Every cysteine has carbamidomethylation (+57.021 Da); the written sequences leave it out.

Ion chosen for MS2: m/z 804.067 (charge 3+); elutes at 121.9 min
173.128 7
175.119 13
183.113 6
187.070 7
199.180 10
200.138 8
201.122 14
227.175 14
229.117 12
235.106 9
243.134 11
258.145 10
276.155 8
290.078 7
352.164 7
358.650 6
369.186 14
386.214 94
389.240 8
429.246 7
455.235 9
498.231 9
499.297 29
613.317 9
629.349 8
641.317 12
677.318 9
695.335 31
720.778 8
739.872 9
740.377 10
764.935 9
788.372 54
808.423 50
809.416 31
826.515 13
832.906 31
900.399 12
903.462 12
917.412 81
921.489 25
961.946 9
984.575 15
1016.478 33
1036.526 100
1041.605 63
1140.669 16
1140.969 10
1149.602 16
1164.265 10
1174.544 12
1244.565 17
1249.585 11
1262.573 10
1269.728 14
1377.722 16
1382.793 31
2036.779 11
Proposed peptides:
* LLTHDDLLDLSGTVECELPNR | 0.99
Molecular formula: C102H168N28O37S
Monoisotopic mass: 2409.1846 Da
Bonds covered: 13 of 20
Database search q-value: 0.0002
Precursor neutral mass: 2409.179 Da
Order not shown by the fragments: T3-D6, G12-T13, C16-E17, P19-N20
Peak labels:
- 173.13: int LS-CO
- 175.12: y1
- 183.11: int LS-H2O
- 199.18: a2
- 201.12: int LS
- 227.18: b2
- 229.12: int DL
- 243.13: int EL
- 258.15: int LSG
- 290.08: int EC
- 369.19: y3-NH3
- 386.21: y3
- 499.30: y4
- 677.32: b6-H2O
- 695.34: b6
- 788.37: y6
- 808.42: b7
- 917.41: y7
- 921.49: b8
- 1016.48: y8
- 1036.53: b9
- 1149.60: b10
- 1174.54: y10
- 1244.57: y11-NH3

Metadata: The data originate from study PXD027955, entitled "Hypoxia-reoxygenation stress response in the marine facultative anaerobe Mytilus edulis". Species of origin: Mytilus edulis. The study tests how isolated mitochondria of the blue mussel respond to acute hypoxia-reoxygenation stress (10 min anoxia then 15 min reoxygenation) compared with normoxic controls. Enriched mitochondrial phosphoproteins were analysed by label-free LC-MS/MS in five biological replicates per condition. Conditions of this sample: material: digestive gland mitochondria; extract: phosphoprotein enrichment; treatment: normoxic control. The sample was digested using trypsin. The instrument was Q Exactive.